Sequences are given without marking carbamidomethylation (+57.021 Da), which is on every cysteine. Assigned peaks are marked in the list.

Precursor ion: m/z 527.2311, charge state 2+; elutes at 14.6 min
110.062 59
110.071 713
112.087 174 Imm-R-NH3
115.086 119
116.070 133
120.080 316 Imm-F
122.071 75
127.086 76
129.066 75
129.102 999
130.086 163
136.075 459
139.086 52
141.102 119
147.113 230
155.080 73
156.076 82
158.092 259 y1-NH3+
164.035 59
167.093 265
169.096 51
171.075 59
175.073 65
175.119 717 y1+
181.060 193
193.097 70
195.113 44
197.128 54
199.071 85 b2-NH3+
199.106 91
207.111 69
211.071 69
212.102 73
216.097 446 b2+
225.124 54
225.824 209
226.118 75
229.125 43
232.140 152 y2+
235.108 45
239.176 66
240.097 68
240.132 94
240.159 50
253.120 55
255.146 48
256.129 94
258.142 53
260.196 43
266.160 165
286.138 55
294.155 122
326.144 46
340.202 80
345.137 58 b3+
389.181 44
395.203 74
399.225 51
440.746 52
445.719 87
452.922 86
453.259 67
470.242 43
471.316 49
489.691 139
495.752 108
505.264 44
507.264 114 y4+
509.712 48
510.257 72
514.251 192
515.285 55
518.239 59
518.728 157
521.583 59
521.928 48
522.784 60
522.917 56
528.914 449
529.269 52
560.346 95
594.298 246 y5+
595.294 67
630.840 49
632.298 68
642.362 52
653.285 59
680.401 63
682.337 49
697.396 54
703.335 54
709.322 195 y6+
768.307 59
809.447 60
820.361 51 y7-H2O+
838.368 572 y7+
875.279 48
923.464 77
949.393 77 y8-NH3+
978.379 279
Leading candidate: SQEDSFQGR, 99%
Precursor mass error: -4.4 ppm; Backbone bonds with an ion: 6 of 8; Protein match: PHD finger protein 10 (PHF10, Q8WUB8); Protein positions: 335-343; Observed mass: 1052.448 Da

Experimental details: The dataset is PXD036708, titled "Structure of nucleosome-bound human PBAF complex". The sample material stems from Homo sapiens. Enzyme: trypsin. The fragmentation method was HCD, and the measurements were made on Q Exactive.